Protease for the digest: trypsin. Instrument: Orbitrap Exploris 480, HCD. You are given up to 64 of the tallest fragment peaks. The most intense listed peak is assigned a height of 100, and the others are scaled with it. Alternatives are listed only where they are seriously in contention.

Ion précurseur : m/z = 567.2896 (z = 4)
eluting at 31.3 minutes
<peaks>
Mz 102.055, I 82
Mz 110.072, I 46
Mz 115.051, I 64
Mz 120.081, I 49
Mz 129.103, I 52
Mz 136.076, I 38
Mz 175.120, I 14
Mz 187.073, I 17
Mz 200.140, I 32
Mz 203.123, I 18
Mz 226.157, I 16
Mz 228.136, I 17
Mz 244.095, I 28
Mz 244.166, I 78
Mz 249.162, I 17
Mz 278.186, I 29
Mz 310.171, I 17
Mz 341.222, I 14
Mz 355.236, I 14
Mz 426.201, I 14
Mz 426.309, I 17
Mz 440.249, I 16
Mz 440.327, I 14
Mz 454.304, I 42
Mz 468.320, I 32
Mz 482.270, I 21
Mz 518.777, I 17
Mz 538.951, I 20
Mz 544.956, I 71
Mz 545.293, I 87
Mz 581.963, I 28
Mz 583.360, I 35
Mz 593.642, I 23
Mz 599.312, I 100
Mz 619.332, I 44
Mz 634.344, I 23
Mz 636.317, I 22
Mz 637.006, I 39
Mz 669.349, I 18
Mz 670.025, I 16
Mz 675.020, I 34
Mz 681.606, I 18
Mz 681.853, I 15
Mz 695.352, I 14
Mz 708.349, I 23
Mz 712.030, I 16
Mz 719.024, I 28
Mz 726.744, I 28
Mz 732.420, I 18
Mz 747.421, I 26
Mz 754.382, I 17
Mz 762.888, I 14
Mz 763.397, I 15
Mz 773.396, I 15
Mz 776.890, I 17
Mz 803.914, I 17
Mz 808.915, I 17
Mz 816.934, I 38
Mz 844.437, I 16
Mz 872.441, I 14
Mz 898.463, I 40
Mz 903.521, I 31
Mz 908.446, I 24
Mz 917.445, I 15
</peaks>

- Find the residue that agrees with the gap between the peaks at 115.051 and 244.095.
  The residue mass of glutamate (E) is 129.043, which matches the gap of 129.044.

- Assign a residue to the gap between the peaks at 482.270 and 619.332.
  Gap 137.062: histidine (H), residue mass 137.059.

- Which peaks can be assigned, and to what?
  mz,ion
102.055,E immonium
110.072,H immonium
115.051,b2
120.081,F immonium
129.103,y1-H2O
136.076,Y immonium
187.073,internal GE
200.140,internal NI-CO
226.157,y2-H2O
228.136,internal NI
244.095,b3
244.166,y2
310.171,y5++
440.249,y7++
482.270,y4
544.956,y13+++
545.293,y13+++ isotope
599.312,y14+++
619.332,y5
637.006,y15+++
675.020,y16+++
732.420,y6
816.934,y13++
898.463,y14++

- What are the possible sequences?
  GGENIYPREIEEFLHTHPK
How sure: 0.99
Other contenders: none close